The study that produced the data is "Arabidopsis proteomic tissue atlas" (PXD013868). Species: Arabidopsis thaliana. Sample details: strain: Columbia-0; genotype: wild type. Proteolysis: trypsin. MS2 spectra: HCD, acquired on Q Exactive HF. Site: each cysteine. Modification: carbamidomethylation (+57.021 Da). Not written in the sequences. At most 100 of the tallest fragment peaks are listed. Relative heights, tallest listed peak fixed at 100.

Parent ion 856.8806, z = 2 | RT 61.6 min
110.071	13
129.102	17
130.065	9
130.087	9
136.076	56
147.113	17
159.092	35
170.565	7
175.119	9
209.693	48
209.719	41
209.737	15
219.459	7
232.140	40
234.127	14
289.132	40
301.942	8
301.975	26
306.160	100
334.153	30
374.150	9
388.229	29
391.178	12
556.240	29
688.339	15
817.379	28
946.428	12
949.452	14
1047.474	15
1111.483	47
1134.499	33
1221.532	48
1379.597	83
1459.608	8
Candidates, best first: {"WFGTSSTEENGEGVGR": "99%"}
Modifications: none
Molecular formula: C72H105N21O28
Precursor error: +1.7 ppm
Explained intensity: 53%
Cleavages seen: 11 of 15
Marked peaks: 159.092 W immonium, 175.119 y1, 232.140 y2, 306.160 a2, 334.153 b2, 388.229 y4, 391.178 b3, 688.339 y7, 817.379 y8, 946.428 y9, 1047.474 y10, 1134.499 y11, 1221.532 y12, 1379.597 y14